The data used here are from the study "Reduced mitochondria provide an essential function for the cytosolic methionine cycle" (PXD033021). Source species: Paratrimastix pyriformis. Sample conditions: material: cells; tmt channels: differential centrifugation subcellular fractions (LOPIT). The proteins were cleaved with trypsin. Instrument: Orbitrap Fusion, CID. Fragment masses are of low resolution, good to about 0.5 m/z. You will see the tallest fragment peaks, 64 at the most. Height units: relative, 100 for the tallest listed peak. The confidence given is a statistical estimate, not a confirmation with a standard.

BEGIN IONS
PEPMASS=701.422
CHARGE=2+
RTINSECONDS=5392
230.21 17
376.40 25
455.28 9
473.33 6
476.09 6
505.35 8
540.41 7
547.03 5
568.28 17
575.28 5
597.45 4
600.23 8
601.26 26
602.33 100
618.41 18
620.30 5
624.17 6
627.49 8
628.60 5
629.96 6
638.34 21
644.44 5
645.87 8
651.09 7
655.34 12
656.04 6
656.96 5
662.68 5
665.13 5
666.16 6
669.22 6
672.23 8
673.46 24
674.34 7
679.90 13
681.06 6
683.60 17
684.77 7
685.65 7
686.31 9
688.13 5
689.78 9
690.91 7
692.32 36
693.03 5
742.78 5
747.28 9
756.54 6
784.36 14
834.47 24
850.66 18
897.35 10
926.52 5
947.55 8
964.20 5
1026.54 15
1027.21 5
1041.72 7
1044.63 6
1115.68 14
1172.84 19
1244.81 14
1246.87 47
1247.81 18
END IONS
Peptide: (+229.16)-GPALSELEK(+229.16) (prob. 99%)
Elemental formula: C57[13C]8H110N12[15N]2O19 | Calculated mass: 1400.8281 Da | Intensity explained: 33% | Cleavages seen: 7 of 8 | Protein match: HECT E3 ubiquitin ligase (PAPYR_1323, A0ABQ8UTH5) | Residues whose order the peaks leave open: P2-A3
Labelled peaks: {"692.32": "p-H2O^2+", "601.26": "y3-NH3", "376.40": "y1", "834.47": "y5", "618.41": "y3", "568.28": "b4", "1026.54": "b8", "784.36": "b6", "1115.68": "y8", "655.34": "b5", "897.35": "b7", "747.28": "y4", "455.28": "b3", "505.35": "y2", "600.23": "y3-H2O", "947.55": "y6", "540.41": "a4"}